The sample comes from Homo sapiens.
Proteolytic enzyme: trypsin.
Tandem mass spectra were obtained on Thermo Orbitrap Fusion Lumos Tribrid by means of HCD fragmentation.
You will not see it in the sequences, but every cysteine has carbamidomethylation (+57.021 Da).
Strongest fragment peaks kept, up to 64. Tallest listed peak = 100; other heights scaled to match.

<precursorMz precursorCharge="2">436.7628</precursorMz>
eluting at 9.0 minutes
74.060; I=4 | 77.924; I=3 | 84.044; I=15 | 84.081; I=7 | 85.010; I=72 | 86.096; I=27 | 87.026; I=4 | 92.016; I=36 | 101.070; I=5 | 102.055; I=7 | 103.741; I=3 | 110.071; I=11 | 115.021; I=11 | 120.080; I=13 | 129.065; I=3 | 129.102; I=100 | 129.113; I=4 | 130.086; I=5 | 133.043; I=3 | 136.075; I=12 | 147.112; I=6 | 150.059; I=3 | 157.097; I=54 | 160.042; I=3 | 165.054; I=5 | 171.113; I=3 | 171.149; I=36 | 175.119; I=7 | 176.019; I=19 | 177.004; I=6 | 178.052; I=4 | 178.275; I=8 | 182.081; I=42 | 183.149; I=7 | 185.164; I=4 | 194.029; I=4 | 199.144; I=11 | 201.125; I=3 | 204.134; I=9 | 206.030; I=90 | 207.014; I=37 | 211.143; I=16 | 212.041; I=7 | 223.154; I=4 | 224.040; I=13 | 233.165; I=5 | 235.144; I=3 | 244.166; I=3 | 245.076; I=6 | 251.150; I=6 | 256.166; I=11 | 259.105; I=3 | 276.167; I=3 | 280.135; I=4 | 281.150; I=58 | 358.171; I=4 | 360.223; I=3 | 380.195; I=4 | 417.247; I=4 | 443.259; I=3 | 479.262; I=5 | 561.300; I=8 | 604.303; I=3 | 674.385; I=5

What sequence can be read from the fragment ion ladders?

Taking the precursor at m/z 436.7628 with its charge of 2+, we get a neutral mass of 871.511 Da.

y ions in order from the C-terminus, measured from water plus a proton (19.018):
y1 147.112: +128.094 = K
y2 204.134: +57.022 = G
y ion 360.223: +156.089 = tentatively R, or G + V, order unknown
y ion 417.247: +57.024 = G
y ion 561.300: +144.053 = tentatively G + S, order unknown
y ion 674.385: +113.085 = L/I
The gap from the last y ion to the whole peptide (MH+) is 198.13, which corresponds to a gap consistent with V + V

Together the steps give [gap 198.13]L[gap 144.053]G[gap 156.089]GK, with each open stretch written as its mass. Each L may be isoleucine.

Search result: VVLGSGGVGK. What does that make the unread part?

198.13: VV, 198.137 by calculation
144.053: GS, 144.053 by calculation
156.089: GV, 156.090 by calculation
The whole peptide comes to 871.513 Da, against 871.511 measured.

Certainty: 98%
Annotated peaks:
y_1-H2O	129.102
y_7++	281.150
a_2	171.149
imm(L/I)	86.096
b_2	199.144
y_2	204.134
y_7	561.300
imm(K-NH3)	84.081
y_1	147.112
y_8	674.385
y_1-NH3	130.086
y_5	417.247
y_4	360.223